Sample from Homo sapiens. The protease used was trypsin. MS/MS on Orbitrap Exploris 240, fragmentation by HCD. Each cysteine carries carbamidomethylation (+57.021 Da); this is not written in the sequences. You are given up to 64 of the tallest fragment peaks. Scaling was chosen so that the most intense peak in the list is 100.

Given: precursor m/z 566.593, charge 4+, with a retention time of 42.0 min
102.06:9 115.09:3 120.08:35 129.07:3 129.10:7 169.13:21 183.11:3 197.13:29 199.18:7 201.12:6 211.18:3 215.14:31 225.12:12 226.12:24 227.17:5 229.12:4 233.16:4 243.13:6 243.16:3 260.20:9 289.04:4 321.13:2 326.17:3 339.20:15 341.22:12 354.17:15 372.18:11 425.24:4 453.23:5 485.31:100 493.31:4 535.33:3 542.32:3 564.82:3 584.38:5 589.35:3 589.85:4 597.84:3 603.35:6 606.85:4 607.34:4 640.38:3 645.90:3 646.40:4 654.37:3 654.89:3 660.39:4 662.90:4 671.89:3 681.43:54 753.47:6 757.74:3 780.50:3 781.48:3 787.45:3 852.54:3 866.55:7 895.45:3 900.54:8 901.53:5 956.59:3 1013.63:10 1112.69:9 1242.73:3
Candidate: EIEVGGGRKAIIIFVPVPQLK (high, 90%)
Mods: none; Calculated monoisotopic mass: 2262.3464 Da; Share of listed intensity explained: 75%; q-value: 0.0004
Assigned peaks:
260.20,y2 +LK
485.31,y4 +PQ
243.16,y4(2+)
584.38,y5 +V
681.43,y6 +P
341.22,y6(2+)
780.50,y7 +V
243.13,b2 +EI
372.18,b3 +E
129.10,y1-H2O
225.12,b2-H2O
354.17,b3-H2O
453.23,b4-H2O
603.35,b12-H2O(2+)
102.06,a1
215.14,a2
169.13,VP-CO internal
197.13,VP internal
199.18,II-CO internal
201.12,EV-CO internal
226.12,PQ internal
227.17,II internal
229.12,EV internal
339.20,PQL internal
535.33,PVPQL internal
120.08,imm(F)